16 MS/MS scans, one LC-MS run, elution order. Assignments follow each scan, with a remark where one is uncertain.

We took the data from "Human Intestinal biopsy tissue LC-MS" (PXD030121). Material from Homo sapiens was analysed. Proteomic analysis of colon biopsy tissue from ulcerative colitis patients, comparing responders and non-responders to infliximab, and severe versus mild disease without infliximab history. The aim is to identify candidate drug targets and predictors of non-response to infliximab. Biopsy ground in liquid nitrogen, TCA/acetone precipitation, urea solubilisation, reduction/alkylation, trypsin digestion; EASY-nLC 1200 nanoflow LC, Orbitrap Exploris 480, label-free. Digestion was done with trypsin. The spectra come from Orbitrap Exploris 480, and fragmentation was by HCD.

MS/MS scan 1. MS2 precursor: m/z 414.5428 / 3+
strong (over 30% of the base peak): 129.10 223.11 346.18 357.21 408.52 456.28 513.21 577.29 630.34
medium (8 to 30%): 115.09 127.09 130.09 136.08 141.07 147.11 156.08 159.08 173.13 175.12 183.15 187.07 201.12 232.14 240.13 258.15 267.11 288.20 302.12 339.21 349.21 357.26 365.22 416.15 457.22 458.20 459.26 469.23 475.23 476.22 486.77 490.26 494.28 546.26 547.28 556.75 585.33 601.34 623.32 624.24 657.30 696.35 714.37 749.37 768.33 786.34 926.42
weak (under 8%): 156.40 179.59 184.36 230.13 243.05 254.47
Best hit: KEVVEE[Dehydrated]AENGR (prob. 0.85)
Error: +1.4 ppm
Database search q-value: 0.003
Protein's organism: Homo sapiens
Precursor neutral mass: 1240.607 Da
Matched peaks:
- 175.12: y1
- 232.14: y2
- 240.13: b2-H2O
- 258.15: b2
- 346.18: y3
- 357.21: b3
- 456.28: b4
- 457.22: y4-H2O
- 458.20: y4-NH3
- 475.23: y4
- 546.26: y5
- 585.33: b5
- 657.30: y6
- 696.35: b6
- 768.33: y7-H2O
- 786.34: y7

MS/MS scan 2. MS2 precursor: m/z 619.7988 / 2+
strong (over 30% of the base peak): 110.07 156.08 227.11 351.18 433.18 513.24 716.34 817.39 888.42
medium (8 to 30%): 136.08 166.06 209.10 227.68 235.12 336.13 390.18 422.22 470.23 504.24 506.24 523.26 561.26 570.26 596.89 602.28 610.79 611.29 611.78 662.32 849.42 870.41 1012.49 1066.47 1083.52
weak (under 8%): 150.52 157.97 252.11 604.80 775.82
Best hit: VNHATPSAAYAH (prob. 0.99)
Error: -0.8 ppm
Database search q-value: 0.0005
Protein's organism: Homo sapiens
Precursor neutral mass: 1237.583 Da
Termini: one end was not made by the enzyme
Matched peaks:
- 110.07: imm. H
- 136.08: imm. Y
- 156.08: y1
- 209.10: y2-H2O
- 227.11: y2
- 252.11: NH internal
- 351.18: b3
- 390.18: y3
- 422.22: b4
- 504.24: y10-H2O^2
- 506.24: b5-NH3
- 513.24: y10^2
- 523.26: b5
- 561.26: y11-H2O^2
- 570.26: y11^2
- 610.79: p-H2O^2
- 611.29: p-NH3^2
- 716.34: y7
- 817.39: y8
- 849.42: b9
- 870.41: y9-H2O
- 888.42: y9
- 1012.49: b10
- 1083.52: b11

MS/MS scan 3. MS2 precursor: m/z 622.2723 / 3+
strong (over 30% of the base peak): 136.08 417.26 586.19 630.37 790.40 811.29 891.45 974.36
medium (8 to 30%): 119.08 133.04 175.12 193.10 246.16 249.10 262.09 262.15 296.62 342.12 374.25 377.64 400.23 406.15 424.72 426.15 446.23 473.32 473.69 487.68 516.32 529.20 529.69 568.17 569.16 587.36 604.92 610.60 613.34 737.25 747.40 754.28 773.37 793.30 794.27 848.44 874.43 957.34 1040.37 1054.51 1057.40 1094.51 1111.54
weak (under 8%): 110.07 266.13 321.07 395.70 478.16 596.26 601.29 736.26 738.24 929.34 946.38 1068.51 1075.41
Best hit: QHC[Carbamidomethyl]C[Carbamidomethyl]PAGYTC[Carbamidomethyl]NVK[Carbamyl]AR (prob. 0.90)
Error: +1.3 ppm
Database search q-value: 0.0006
Protein's organism: Homo sapiens
Precursor neutral mass: 1863.795 Da
Matched peaks:
- 110.07: imm. H
- 133.04: imm. C(cam)
- 136.08: imm. Y
- 175.12: y1
- 246.16: y2
- 249.10: b2-NH3
- 262.09: TC[Carbamidomethyl] internal
- 266.13: b2
- 321.07: C[Carbamidomethyl]C[Carbamidomethyl] internal
- 342.12: b5^2
- 377.64: b6^2
- 395.70: y6^2
- 400.23: y3-NH3
- 406.15: b7^2
- 417.26: y3
- 426.15: b3
- 446.23: y7^2
- 487.68: b8^2
- 516.32: y4
- 529.20: b9-H2O^2
- 529.69: b9-NH3^2
- 568.17: b4-H2O
- 569.16: b4-NH3
- 586.19: b4
- 613.34: y5-NH3
- 630.37: y5
- 736.26: b6-H2O
- 737.25: b6-NH3
- 754.28: b6
- 773.37: y6-NH3
- 790.40: y6
- 793.30: b7-H2O
- 794.27: b7-NH3
- 811.29: b7
- 874.43: y7-NH3
- 891.45: y7
- 957.34: b8-NH3
- 974.36: b8
- 1054.51: y8
- 1057.40: b9-H2O
- 1075.41: b9
- 1094.51: y9-NH3

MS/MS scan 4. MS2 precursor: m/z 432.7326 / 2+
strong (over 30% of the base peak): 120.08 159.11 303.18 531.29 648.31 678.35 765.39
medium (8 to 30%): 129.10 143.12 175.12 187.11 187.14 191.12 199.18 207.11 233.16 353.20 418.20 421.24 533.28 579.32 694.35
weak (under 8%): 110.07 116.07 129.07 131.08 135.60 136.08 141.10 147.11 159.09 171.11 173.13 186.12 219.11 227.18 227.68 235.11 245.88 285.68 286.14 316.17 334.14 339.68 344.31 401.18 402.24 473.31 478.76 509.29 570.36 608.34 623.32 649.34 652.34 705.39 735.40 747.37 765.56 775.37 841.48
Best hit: VADFGLSR (prob. 0.30); alternatively VADFK[Carbamyl]NK (prob. 0.25)
Precursor neutral mass: 863.451 Da
Matched peaks (first sequence):
- 120.08: imm. F
- 143.12: a2
- 171.11: b2
- 175.12: y1
- 286.14: b3
- 334.14: ADF internal
- 579.32: y5
- 694.35: y6
- 747.37: y7-H2O
- 765.39: y7

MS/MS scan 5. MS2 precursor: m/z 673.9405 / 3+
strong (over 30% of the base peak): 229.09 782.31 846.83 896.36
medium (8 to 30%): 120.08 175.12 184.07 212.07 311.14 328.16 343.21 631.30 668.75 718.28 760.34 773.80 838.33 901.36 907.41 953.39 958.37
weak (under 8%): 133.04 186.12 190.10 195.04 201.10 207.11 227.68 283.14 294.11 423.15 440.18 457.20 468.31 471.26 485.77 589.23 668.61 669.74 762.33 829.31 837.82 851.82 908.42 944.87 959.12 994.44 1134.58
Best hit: no reliable match
Precursor neutral mass: 2018.800 Da

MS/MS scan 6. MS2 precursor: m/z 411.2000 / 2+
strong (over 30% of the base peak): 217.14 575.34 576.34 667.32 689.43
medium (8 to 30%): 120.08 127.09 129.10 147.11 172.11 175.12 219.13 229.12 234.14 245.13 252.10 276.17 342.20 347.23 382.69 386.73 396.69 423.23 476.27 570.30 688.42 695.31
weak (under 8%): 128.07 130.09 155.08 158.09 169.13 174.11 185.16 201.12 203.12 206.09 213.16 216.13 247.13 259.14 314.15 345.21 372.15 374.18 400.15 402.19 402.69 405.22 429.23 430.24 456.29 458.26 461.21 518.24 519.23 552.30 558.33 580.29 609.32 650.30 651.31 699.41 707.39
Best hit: GPD[Dehydrated]FFTR (prob. 0.90)
Error: -1.6 ppm
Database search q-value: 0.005
Protein's organism: Homo sapiens
Precursor neutral mass: 820.385 Da
Matched peaks:
- 120.08: imm. F
- 127.09: a2
- 155.08: b2
- 158.09: y1-NH3
- 175.12: y1
- 252.10: b3
- 259.14: y2-NH3
- 276.17: y2
- 374.18: y6-NH3^2
- 382.69: y6^2
- 402.19: p-H2O^2
- 402.69: p-NH3^2
- 405.22: y3-H2O
- 423.23: y3
- 570.30: y4
- 650.30: y5-NH3
- 667.32: y5

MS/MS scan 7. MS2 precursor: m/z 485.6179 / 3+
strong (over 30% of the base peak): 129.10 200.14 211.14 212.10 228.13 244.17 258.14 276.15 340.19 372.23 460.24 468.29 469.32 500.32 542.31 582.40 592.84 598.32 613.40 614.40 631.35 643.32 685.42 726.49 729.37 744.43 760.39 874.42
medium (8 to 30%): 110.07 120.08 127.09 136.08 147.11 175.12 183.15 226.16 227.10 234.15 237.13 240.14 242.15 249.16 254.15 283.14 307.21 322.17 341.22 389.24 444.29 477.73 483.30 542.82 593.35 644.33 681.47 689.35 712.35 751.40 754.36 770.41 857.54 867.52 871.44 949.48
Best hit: [Carbamyl]-VKTPEMIIQKPK (prob. 0.75); alternatively VK[Carbamyl]TPEMIIQKPK (prob. 0.10)
Protein's organism: Homo sapiens
Precursor neutral mass: 1453.832 Da
Matched peaks (first sequence):
- 127.09: b2-H2O^2
- 129.10: y1-H2O
- 147.11: y1
- 226.16: y2-H2O
- 242.15: y4-NH3^2
- 244.17: y2
- 254.15: b2-NH3
- 307.21: y5^2
- 372.23: b3
- 483.30: y4-NH3
- 500.32: y4
- 542.31: y9^2
- 592.84: y10^2
- 598.32: b5
- 613.40: y5
- 726.49: y6
- 729.37: b6
- 857.54: y7

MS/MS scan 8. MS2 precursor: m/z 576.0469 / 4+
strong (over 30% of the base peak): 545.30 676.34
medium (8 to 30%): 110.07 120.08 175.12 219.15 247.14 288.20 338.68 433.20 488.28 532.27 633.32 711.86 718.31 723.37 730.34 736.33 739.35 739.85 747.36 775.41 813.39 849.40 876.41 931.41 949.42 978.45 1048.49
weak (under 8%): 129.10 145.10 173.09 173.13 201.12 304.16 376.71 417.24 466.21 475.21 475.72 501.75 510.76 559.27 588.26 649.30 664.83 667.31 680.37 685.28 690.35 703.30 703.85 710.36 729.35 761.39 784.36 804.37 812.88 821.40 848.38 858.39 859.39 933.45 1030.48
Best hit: TANKDHLVTAYNHLFETK[Carbamyl]R (prob. 0.35)
Precursor neutral mass: 2300.158 Da
Matched peaks:
- 110.07: imm. H
- 120.08: imm. F
- 145.10: a2
- 173.09: b2
- 175.12: y1
- 559.27: y4-NH3
- 649.30: b6-H2O
- 664.83: b12^2
- 667.31: b6
- 710.36: y17^3
- 711.86: y11^2
- 723.37: y5
- 761.39: y12^2

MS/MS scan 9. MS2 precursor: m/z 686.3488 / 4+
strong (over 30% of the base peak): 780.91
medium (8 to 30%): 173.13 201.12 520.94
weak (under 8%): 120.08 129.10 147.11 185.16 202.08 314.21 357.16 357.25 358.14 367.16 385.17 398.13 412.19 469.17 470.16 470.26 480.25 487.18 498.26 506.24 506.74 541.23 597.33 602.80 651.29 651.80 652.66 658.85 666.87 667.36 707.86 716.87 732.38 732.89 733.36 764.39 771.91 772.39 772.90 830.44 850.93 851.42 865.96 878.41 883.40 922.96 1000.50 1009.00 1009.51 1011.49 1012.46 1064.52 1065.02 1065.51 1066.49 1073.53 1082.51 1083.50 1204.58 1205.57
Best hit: SLLSN[Ammonia-loss]VEGDNAVPMQHNNRPTQPLK (prob. 0.65); alternatively SLLSNVEGDN[Ammonia-loss]AVPMQHNNRPTQPLK (prob. 0.05)
Precursor neutral mass: 2741.366 Da
Matched peaks (first sequence):
- 129.10: y1-H2O
- 147.11: y1
- 173.13: a2
- 201.12: b2
- 314.21: b3
- 357.25: y3
- 358.14: GDNA internal
- 470.26: a5
- 480.25: b5-H2O
- 498.26: b5
- 520.94: y13^3
- 597.33: b6
- 666.87: y11^2
- 732.38: y12^2
- 732.89: y12^2 M+1
- 771.91: y13-H2O^2
- 772.39: y13-NH3^2
- 772.90: y13-NH3^2 M+1
- 780.91: y13^2
- 830.44: y14^2
- 865.96: y15^2
- 922.96: y16^2
- 1000.50: y18-NH3^2
- 1009.00: y18^2
- 1012.46: b10
- 1064.52: y19-H2O^2
- 1065.02: y19-NH3^2
- 1065.51: y19-NH3^2 M+1
- 1073.53: y19^2
- 1083.50: b11

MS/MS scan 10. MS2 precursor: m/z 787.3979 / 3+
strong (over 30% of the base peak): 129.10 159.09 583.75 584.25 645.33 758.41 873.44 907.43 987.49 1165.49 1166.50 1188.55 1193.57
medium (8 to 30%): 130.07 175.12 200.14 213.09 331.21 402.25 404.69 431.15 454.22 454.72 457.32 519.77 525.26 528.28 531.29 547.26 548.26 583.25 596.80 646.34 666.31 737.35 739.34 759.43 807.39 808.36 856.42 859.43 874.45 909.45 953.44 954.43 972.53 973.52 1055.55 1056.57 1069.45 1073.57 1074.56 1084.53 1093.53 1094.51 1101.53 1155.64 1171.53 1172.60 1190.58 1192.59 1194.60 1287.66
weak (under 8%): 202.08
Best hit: AKPDFK[Carbamyl]ELTVSNNDINEAGVR (prob. 0.80); alternatively AK[Carbamyl]PDFKELTVSNNDINEAGVR (prob. 0.10)
Protein's organism: Homo sapiens
Precursor neutral mass: 2359.172 Da
Matched peaks (first sequence):
- 175.12: y1
- 200.14: b2
- 331.21: y3
- 402.25: y4
- 431.15: SNND internal
- 528.28: b9-H2O^2
- 531.29: y5
- 645.33: y6
- 758.41: y7
- 807.39: y15-NH3^2
- 856.42: y8-NH3
- 859.43: b7
- 873.44: y8
- 972.53: b8
- 987.49: y9
- 1055.55: b9-H2O
- 1073.57: b9
- 1084.53: b20-H2O^2
- 1093.53: b20^2
- 1101.53: y10
- 1171.53: y11-NH3
- 1188.55: y11

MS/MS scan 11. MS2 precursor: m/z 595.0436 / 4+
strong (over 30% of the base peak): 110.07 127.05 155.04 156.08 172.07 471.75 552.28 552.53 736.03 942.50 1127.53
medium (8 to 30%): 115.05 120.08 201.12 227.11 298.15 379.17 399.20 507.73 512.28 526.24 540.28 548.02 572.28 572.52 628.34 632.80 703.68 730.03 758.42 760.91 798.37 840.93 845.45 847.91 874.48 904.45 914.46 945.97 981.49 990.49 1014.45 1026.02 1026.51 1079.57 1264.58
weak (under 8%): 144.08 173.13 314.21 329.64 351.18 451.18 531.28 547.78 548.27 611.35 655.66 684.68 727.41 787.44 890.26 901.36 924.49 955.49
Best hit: GNPGSHFC[Carbamidomethyl]GGTLIHPSFVLTAAH (prob. 0.99)
Error: +0.8 ppm
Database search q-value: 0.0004
Protein's organism: Homo sapiens
Precursor neutral mass: 2376.145 Da
Termini: one end was not made by the enzyme
Matched peaks:
- 110.07: imm. H
- 115.05: GG internal
- 120.08: imm. F
- 144.08: a2
- 155.04: b2-NH3
- 156.08: y1
- 172.07: b2
- 227.11: y2
- 298.15: y3
- 314.21: VLT internal
- 379.17: PGSH internal
- 399.20: y4
- 471.75: y9^2
- 512.28: y5
- 526.24: PGSHF internal
- 531.28: y10-H2O^2
- 540.28: y10^2
- 552.28: y21^4
- 552.53: y21^4 M+1
- 611.35: y6
- 655.66: y18^3
- 684.68: y19^3
- 703.68: y20^3
- 736.03: y21^3
- 758.42: y7
- 760.91: y15^2
- 840.93: y16^2
- 845.45: y8
- 914.46: y17^2
- 924.49: y9-H2O
- 942.50: y9
- 1026.51: y19^2
- 1079.57: y10

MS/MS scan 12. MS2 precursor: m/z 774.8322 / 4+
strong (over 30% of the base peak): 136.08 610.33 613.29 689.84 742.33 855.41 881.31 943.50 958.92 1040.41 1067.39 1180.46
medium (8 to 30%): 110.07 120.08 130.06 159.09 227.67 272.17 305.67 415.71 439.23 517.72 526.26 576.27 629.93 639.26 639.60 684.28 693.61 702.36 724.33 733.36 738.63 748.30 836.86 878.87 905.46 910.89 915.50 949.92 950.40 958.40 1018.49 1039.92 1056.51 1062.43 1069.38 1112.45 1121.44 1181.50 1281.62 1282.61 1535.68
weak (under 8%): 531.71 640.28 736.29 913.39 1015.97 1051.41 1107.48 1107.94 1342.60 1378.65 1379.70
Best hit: C[Pyro-carbamidomethyl]PESDHTAWIPFHGHC[Carbamidomethyl]YYIESSYTR (prob. 0.65)
Precursor neutral mass: 3095.300 Da
Matched peaks:
- 110.07: imm. H
- 120.08: imm. F
- 136.08: imm. Y
- 159.09: imm. W
- 439.23: y3
- 526.26: y4
- 576.27: PFHGH internal
- 613.29: y5
- 639.26: b11^2
- 693.61: b17^3
- 724.33: y6-H2O
- 736.29: PFHGHC[Carbamidomethyl] internal
- 742.33: y6
- 836.86: y13^2
- 855.41: y7
- 881.31: b8
- 949.92: y15-H2O^2
- 950.40: y15-NH3^2
- 958.40: b16^2
- 958.92: y15^2
- 1018.49: y8
- 1039.92: b17^2
- 1067.39: b9
- 1112.45: b18-H2O^2
- 1121.44: b18^2
- 1180.46: b10
- 1535.68: y12

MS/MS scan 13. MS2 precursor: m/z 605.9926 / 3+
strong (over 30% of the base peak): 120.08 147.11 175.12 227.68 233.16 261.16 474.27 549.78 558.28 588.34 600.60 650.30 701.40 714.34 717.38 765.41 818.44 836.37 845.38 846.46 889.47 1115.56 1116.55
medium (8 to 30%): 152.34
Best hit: IFVGGLNPEATEEK[Carbamyl]IR (prob. 0.90)
Error: +1.8 ppm
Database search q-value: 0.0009
Precursor neutral mass: 1814.956 Da
Matched peaks:
- 120.08: imm. F
- 175.12: y1
- 233.16: a2
- 261.16: b2
- 474.27: b5
- 549.78: y9-NH3^2
- 558.28: y9^2
- 588.34: y4
- 701.40: b7
- 717.38: y5
- 818.44: y6
- 889.47: y7
- 1115.56: y9

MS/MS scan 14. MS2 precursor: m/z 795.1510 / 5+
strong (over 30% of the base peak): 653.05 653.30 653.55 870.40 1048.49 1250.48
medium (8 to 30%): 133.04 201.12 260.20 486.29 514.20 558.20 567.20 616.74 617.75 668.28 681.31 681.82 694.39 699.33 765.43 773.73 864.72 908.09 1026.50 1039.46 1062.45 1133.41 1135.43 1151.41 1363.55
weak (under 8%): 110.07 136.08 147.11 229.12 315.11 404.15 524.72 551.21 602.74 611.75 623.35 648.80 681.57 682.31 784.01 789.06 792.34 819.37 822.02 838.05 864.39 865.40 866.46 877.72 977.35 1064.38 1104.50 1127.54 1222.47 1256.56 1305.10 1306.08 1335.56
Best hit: DLC[Carbamidomethyl]GC[Carbamidomethyl]YSVSSVLPGC[Carbamidomethyl]AQPWNHGETFTC[Carbamidomethyl]TAAHPELK, carrying a sodium ion in place of a proton (+21.982 Da) at an undetermined site (prob. 0.40)
Precursor neutral mass: 3970.719 Da
Matched peaks:
- 110.07: imm. H
- 133.04: imm. C(cam)
- 136.08: imm. Y
- 147.11: y1
- 260.20: y2
- 315.11: PGC[Carbamidomethyl] internal
- 486.29: y4
- 623.35: y5
- 694.39: y6
- 699.33: y18^3
- 765.43: y7
- 838.05: y22^3
- 866.46: y8
- 870.40: y23^3
- 908.09: y24^3
- 977.35: b8
- 1026.50: y9
- 1048.49: y18^2
- 1064.38: b9
- 1127.54: y10
- 1133.41: b10-H2O
- 1151.41: b10
- 1250.48: b11
- 1256.56: y22^2
- 1305.10: y23^2
- 1335.56: a12
- 1363.55: b12

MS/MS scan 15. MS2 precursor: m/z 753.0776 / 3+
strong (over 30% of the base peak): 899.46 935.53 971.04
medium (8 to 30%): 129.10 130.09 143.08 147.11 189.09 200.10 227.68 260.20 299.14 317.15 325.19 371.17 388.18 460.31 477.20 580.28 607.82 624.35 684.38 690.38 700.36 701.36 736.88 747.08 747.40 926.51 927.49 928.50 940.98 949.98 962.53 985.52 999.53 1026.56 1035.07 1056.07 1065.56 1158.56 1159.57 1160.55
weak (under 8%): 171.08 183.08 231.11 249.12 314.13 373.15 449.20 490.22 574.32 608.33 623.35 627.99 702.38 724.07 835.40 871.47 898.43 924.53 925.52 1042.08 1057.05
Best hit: STQAPLIIRPDSGNPLDTVLK, carrying a sodium ion in place of a proton (+21.982 Da) at an undetermined site (prob. 0.40)
Precursor neutral mass: 2256.211 Da
Matched peaks:
- 129.10: y1-H2O
- 130.09: y1-NH3
- 147.11: y1
- 171.08: b2-H2O
- 189.09: b2
- 200.10: QA internal
- 260.20: y2
- 299.14: b3-H2O
- 317.15: b3
- 325.19: NPL internal
- 388.18: b4
- 460.31: y4
- 607.82: b11^2
- 690.38: y19^3
- 724.07: y20^3
- 736.88: b14^2
- 747.08: p-H2O^3
- 747.40: p-NH3^3
- 899.46: b17^2
- 926.51: y17-H2O^2
- 935.53: y17^2
- 940.98: b18-H2O^2
- 949.98: b18^2
- 962.53: y18-NH3^2
- 971.04: y18^2
- 999.53: b19^2
- 1026.56: y10-NH3
- 1035.07: y19^2
- 1056.07: b20^2

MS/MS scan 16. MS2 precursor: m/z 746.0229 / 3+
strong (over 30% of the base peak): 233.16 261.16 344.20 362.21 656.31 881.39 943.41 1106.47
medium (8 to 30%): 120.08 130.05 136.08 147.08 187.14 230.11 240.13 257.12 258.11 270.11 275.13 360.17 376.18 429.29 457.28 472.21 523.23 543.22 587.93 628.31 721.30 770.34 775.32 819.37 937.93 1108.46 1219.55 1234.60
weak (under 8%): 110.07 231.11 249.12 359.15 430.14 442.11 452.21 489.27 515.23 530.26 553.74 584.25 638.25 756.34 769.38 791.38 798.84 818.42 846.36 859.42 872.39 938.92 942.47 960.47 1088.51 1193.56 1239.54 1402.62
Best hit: IFTLPGDC[Carbamidomethyl]LIYPAHDYHGF (prob. 0.99)
Error: +0.4 ppm
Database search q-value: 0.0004
Protein's organism: Homo sapiens
Precursor neutral mass: 2235.047 Da
Termini: one end was not made by the enzyme
Matched peaks:
- 110.07: imm. H
- 120.08: imm. F
- 136.08: imm. Y
- 231.11: FT-H2O internal
- 233.16: a2
- 249.12: FT internal
- 261.16: b2
- 270.11: PGD internal
- 344.20: b3-H2O
- 360.17: y3
- 362.21: b3
- 430.14: PGDC[Carbamidomethyl] internal
- 457.28: b4-H2O
- 472.21: y8^2
- 523.23: y4
- 543.22: PGDC[Carbamidomethyl]L internal
- 553.74: y9^2
- 584.25: PAHDY internal
- 638.25: y5
- 656.31: PGDC[Carbamidomethyl]LI internal
- 721.30: PAHDYH internal
- 775.32: y6
- 846.36: y7
- 872.39: y15-H2O^2
- 881.39: y15^2
- 937.93: y16^2
- 943.41: y8
- 1106.47: y9
- 1219.55: y10